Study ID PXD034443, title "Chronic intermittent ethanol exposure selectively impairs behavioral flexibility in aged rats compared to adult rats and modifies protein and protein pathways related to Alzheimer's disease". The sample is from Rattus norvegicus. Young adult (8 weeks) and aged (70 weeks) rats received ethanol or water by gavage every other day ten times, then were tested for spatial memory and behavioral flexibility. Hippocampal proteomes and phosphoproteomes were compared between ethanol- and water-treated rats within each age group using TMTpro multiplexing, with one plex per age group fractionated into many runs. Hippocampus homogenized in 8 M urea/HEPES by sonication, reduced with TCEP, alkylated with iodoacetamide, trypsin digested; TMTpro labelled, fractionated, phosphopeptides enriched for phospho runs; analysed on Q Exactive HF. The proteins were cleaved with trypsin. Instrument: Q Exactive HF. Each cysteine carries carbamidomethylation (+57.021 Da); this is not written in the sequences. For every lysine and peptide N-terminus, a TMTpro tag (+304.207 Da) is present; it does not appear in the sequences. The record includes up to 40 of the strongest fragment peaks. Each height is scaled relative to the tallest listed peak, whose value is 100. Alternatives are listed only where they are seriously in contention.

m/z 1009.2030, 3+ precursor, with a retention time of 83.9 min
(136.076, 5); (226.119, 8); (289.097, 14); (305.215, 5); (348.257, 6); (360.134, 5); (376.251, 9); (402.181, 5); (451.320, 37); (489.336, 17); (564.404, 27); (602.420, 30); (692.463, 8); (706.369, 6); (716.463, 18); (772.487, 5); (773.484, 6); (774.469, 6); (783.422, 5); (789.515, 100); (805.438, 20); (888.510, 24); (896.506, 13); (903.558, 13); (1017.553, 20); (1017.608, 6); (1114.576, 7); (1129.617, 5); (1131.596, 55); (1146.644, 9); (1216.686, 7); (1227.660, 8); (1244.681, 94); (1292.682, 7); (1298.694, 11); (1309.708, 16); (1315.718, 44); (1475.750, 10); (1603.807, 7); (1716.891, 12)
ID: ALINGDENLACQIYENNPQLK
Certainty: 0.99
Runners-up: none
Molecular formula: C119[13C]14H215N31[15N]4O42S; Monoisotopic mass: 3024.5836 Da; Error: +1.2 ppm; Matched intensity: 93%; Cleavages seen: 20 of 20; Protein match: Ankyrin repeat and IBR domain-containing protein 1 (Ankib1, D4A731); Residues: 11-31; Taxon: Rattus norvegicus; Observed mass: 3024.587 Da
Fragment annotation: imm. Y at 136.076, internal-PQ at 226.119, internal-CQ at 289.097, tag ion at 305.215, a1 at 348.257, internal-ACQ at 360.134, b1 at 376.251, internal-CQI at 402.181, y1 at 451.320, b2 at 489.336, y2 at 564.404, b3 at 602.420, y3 at 692.463, b4 at 716.463, y4-NH3 at 772.487, b5 at 773.484, y4 at 789.515, b6 at 888.510, y5 at 903.558, b7 at 1017.553, y6 at 1017.608, b8-NH3 at 1114.576, y7-NH3 at 1129.617, b8 at 1131.596, y7 at 1146.644, a9 at 1216.686, b9-NH3 at 1227.660, b9 at 1244.681, y8-NH3 at 1292.682, b10-NH3 at 1298.694, y8 at 1309.708, b10 at 1315.718, b11 at 1475.750, b12 at 1603.807, b13 at 1716.891